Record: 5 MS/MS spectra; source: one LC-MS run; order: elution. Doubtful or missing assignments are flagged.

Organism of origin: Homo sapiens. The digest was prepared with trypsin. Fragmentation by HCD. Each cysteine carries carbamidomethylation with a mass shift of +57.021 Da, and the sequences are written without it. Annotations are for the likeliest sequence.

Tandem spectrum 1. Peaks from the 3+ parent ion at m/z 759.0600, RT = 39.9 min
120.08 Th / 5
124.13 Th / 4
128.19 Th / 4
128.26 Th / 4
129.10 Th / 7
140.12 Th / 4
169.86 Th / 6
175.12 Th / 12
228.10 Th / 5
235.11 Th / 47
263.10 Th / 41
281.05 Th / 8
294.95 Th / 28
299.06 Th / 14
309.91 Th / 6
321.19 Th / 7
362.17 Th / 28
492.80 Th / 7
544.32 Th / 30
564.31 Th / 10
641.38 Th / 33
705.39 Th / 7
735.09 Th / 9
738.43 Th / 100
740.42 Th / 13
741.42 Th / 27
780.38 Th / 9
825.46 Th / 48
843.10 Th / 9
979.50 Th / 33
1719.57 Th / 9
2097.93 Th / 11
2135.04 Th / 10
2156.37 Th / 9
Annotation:
- y_1 +R, 175.12
- y_5, 544.32
- y_6 +P, 641.38
- y_6^2, 321.19
- y_7 +P, 738.43
- y_8 +S, 825.46
- b_2 +DF, 263.10
- b_3 +V, 362.17
- b_9, 979.50
- a_2, 235.11
- int. PPPGSK, 564.31
- immonium F, 120.08
Match: DFVAPHLAQPTGSQSPPPGSKR picked at isotope +1
Assignment confidence: probable, 90%
Measured neutral mass: 2274.158 Da (M+1 peak)

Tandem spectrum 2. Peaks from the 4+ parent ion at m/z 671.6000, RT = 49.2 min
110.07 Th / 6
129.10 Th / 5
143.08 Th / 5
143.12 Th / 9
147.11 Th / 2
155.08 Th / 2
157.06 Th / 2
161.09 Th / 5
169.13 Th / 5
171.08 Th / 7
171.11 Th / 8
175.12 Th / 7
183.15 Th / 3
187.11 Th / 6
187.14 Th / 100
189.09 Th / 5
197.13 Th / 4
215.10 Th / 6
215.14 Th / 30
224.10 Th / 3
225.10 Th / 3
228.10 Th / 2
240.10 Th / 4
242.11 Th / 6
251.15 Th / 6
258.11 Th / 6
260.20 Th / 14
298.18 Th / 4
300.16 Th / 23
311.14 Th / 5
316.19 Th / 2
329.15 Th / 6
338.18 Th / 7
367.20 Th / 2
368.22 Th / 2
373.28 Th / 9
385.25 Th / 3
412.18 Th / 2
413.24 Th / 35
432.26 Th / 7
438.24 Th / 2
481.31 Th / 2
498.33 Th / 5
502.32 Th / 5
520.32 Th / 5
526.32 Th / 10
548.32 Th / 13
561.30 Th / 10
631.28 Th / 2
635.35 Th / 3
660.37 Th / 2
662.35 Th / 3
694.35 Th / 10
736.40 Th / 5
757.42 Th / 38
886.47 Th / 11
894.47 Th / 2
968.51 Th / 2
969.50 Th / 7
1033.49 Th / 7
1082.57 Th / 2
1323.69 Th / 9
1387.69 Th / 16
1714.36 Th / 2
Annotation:
- y_1 +R, 175.12
- y_3 +KE, 432.26
- y_5 +VE, 660.37
- y_6 +P, 757.42
- y_7 +E, 886.47
- y_8 +M(ox), 1033.49
- y_12, 1387.69
- y_12^2, 694.35
- b_2 +TL, 215.14
- b_3 +T, 316.19
- y_8-CH4SO, 969.50
- y_12-CH4SO, 1323.69
- y_12-CH4SO^2, 662.35
- b_2-H2O, 197.13
- b_3-H2O, 298.18
- a_2, 187.14
- int. PG, 155.08
- int. TS-CO, 161.09
- int. TS-H2O, 171.08
- int. TS, 189.09
- int. PGS-H2O, 224.10
- int. SH, 225.10
- int. PGS, 242.11
- int. HL, 251.15
- int. ISH, 338.18
- int. PISHL, 548.32
- int. PGSLM(ox)E, 631.28
- immonium H, 110.07
Match: TLTSSATSPISHLPGSLM(ox)EPVEKER
Assignment confidence: probable, 90%
Measured neutral mass: 2682.371 Da

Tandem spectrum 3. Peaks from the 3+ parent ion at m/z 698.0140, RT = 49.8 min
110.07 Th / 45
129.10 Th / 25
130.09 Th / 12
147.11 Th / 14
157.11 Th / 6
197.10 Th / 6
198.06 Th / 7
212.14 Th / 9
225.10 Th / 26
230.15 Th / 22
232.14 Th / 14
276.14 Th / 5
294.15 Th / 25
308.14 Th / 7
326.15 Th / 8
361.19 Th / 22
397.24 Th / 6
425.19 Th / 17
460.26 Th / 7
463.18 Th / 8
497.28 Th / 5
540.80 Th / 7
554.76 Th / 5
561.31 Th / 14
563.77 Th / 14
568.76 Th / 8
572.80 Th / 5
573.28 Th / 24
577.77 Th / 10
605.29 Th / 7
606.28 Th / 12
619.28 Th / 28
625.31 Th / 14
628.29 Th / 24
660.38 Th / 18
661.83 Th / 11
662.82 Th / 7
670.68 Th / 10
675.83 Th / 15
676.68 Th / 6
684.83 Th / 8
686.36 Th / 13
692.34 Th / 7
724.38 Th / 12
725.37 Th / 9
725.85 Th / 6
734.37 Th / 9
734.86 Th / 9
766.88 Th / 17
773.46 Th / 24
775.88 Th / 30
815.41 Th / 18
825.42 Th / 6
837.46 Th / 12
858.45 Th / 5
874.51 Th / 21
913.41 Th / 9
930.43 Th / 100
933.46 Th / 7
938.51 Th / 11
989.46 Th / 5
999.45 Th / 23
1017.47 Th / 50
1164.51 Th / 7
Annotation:
- y_1 +K, 147.11
- y_2 +M(ox), 294.15
- y_3 +M, 425.19
- y_5 +TV, 625.31
- y_6 +V, 724.38
- y_7 +L, 837.46
- y_8 +T, 938.51
- b_4, 573.28
- b_5 +I, 686.36
- b_6 +E, 815.41
- b_7 +D, 930.43
- b_8 +S, 1017.47
- b_9^2 +H, 577.77
- b_10^2 +T, 628.29
- b_11^2 +L, 684.83
- b_12^2 +V, 734.37
- y_1-H2O, 129.10
- y_1-NH3, 130.09
- y_2-CH4SO, 230.15
- y_2-H2O, 276.14
- y_3-CH4SO, 361.19
- y_4-CH4SO, 460.26
- y_5-CH4SO, 561.31
- y_6-CH4SO, 660.38
- y_7-CH4SO, 773.46
- y_8-CH4SO, 874.51
- y_10-H2O^2, 572.80
- b_7-NH3, 913.41
- b_8-H2O, 999.45
- b_9-H2O^2, 568.76
- b_10-H2O^2, 619.28
- b_11-H2O^2, 675.83
- b_12-NH3^2, 725.85
- b_13-H2O^2, 775.88
- b_14-H2O^2, 825.42
- a_8, 989.46
- precursor-CH4SO^3, 676.68
- precursor-NH3^3, 692.34
- int. SH-CO, 197.10
- int. SH, 225.10
- int. SHT-H2O, 308.14
- int. SHT, 326.15
- immonium H, 110.07
- b_12^2 13C, 734.86
Match: RWTEIEDSHTLVTVMM(ox)K
Assignment confidence: confident, 98%
Measured neutral mass: 2091.020 Da

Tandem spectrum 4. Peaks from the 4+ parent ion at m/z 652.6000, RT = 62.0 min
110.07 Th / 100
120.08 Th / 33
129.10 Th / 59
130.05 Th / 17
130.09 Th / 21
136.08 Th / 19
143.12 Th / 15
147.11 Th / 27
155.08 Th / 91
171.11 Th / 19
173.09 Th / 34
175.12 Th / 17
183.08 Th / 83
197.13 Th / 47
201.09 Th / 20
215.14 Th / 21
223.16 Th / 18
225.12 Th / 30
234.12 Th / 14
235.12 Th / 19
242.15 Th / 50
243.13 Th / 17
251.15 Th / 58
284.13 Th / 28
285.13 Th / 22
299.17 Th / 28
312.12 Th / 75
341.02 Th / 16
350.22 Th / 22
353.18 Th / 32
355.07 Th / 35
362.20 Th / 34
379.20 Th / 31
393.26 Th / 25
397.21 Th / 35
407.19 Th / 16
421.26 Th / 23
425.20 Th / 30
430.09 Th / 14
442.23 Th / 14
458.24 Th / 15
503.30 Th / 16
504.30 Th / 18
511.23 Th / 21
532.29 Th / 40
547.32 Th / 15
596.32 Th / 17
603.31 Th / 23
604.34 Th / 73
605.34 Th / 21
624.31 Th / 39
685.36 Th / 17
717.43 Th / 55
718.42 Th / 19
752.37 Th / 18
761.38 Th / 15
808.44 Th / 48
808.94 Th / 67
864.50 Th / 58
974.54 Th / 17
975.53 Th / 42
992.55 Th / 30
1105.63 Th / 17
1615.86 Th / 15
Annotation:
- y_1 +K, 147.11
- y_3 +SQ, 362.20
- y_5 +GK, 547.32
- y_6 +G, 604.34
- y_7 +L, 717.43
- y_8 +F, 864.50
- y_9 +Q, 992.55
- y_10 +I, 1105.63
- y_14, 1615.86
- y_14^2, 808.44
- b_2 +EA, 201.09
- y_1-H2O, 129.10
- y_1-NH3, 130.09
- y_9-H2O, 974.54
- y_9-NH3, 975.53
- b_2-H2O, 183.08
- b_3-H2O, 312.12
- b_4-H2O, 425.20
- a_2, 173.09
- int. AV-CO, 143.12
- int. AV, 171.11
- int. EL-CO, 215.14
- int. LH-CO, 223.16
- int. EL-H2O, 225.12
- int. HP, 235.12
- int. LQ, 242.15
- int. EL, 243.13
- int. LH, 251.15
- int. FH, 285.13
- int. QAV, 299.17
- int. VLH, 350.22
- int. AVLH, 421.26
- int. AELQ, 442.23
- int. HPEF, 511.23
- int. PEFHI, 624.31
- int. PEFHIQ, 752.37
- immonium H, 110.07
- immonium F, 120.08
- y_14^2 13C, 808.94
Match: EAELQAVLHPEFHIQFLGGKSQK picked at isotope +1
Assignment confidence: probable, 90%
Measured neutral mass: 2606.371 Da (M+1 peak)

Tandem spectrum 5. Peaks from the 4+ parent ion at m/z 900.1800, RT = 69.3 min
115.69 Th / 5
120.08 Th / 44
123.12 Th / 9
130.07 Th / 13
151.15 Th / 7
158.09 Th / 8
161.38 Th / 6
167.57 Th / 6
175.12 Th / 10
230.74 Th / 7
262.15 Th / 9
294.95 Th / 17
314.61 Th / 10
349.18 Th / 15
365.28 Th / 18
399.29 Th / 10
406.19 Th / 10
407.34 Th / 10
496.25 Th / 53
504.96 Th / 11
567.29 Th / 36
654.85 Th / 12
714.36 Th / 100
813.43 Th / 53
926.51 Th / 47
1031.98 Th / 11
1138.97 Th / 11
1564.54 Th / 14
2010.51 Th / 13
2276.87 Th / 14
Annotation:
- y_1 +R, 175.12
- y_2 +S, 262.15
- y_3 +S, 349.18
- y_4 +F, 496.25
- y_5 +A, 567.29
- y_6 +F, 714.36
- y_7 +V, 813.43
- y_8 +I, 926.51
- y_1-NH3, 158.09
- b_17-NH3^2, 1031.98
- immonium F, 120.08
Match: EASDKLTFYPPHQDYTWTFDDIIVFAFSSR picked at isotope +1
Assignment confidence: likely, 75%
Lower-ranked matches: EASDKLTFYPPHQ(deam)DYTWTFDDIIVFAFSSR - unlikely, 15%
The 1 Da shift has two readings: isotope or deamidation.
Measured neutral mass: 3596.691 Da (M+1 peak)